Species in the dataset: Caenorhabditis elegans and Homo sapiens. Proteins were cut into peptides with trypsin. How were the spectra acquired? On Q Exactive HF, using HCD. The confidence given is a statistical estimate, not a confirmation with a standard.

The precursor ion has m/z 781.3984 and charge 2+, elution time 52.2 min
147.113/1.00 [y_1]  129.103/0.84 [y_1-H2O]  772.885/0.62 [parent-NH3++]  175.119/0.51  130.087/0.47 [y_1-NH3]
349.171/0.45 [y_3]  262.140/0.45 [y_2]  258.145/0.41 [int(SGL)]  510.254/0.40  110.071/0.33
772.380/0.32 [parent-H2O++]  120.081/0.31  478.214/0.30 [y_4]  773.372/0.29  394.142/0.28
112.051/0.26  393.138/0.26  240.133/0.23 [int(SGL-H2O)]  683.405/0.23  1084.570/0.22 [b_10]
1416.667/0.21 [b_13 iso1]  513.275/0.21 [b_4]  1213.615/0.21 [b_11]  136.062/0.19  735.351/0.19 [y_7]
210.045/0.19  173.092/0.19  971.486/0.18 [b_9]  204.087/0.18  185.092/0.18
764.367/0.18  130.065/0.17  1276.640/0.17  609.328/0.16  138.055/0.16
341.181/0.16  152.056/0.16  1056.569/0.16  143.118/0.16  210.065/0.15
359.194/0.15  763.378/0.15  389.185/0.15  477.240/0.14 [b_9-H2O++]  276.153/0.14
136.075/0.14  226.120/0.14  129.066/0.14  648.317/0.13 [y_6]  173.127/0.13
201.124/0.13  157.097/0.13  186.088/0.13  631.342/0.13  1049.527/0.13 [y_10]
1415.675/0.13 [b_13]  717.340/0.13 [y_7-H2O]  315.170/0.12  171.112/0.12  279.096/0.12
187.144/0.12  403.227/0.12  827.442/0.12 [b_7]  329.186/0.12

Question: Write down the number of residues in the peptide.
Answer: Peptide length = 14 residues.

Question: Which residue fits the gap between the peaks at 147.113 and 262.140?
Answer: Observed 115.027, residue mass 115.027, matched to aspartate (D).

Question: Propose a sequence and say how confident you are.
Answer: QRIDSINSGLESDK (firm)

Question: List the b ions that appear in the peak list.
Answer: b4, b7, b9, b10, b11 and b13.

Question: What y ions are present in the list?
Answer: y1, y2, y3, y4, y6, y7 and y10.

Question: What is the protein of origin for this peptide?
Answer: Defective in cullin neddylation protein 1 (dcn-1, Q9U3C8, Caenorhabditis elegans), residues 142 to 155.